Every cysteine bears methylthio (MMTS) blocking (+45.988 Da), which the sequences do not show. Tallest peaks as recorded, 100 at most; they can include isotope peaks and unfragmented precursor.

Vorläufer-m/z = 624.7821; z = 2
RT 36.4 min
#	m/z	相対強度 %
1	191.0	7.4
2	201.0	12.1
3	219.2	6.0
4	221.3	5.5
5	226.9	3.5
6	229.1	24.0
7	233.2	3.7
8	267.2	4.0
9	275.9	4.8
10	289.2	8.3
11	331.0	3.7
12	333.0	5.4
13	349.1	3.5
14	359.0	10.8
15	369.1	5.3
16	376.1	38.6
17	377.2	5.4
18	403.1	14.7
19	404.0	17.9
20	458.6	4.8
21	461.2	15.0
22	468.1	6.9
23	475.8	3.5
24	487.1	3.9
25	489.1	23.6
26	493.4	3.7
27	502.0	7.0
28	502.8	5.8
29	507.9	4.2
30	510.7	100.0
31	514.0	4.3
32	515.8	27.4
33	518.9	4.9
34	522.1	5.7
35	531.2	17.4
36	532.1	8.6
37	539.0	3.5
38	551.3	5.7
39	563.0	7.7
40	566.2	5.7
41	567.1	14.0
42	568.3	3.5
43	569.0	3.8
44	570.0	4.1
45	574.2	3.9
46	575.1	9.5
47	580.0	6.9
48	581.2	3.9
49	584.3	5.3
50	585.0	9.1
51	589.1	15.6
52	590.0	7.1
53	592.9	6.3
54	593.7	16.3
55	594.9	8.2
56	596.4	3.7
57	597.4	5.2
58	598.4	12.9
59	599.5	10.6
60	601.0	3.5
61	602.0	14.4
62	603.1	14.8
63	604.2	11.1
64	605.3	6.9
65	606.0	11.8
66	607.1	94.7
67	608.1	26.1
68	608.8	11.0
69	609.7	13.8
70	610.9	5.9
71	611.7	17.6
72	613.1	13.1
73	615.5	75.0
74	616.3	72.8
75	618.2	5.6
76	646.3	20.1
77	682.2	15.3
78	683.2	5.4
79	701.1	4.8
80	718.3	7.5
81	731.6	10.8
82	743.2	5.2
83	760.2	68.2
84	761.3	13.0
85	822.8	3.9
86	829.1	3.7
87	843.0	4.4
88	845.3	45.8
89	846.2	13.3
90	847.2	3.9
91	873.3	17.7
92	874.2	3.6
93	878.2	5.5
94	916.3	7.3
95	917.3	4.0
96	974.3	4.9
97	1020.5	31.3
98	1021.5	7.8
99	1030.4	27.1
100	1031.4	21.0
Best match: AFGGAYDVM[+15.9949]SSK
Assignment confidence: 99%
Next best: none close
Mods: oxidation on M9 | Calculated monoisotopic mass: 1247.5492 Da | Bonds covered: 4 of 11 | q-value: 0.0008 | Organism: Caenorhabditis elegans | Residues the ladder does not order: A1-F2, Y6-V8, M9-K12
What each peak is:
191.0 a2
201.0 b2-H2O
219.2 b2
376.1 a5
404.0 b5
468.1 y4
515.8 y10^2+
567.1 y5 or b6
615.5 precursor-H2O^2+
682.2 y6 or b7
845.3 y7
846.2 y7 isotope
916.3 y8
917.3 y8 isotope
1030.4 y10
1031.4 y10 isotope

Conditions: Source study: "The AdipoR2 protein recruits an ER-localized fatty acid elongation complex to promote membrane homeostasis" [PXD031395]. Species listed for the study: Caenorhabditis elegans and Homo sapiens. Recorded for this sample: material: whole worms; genotype: HA::PAQR-2 (endogenous tag); extract: anti-HA immunoprecipitate; method: Orbitrap Fusion, CID ion trap. The peptides result from digestion with trypsin. MS2 fragmentation method: CID. Fragment tolerance: 0.5 m/z.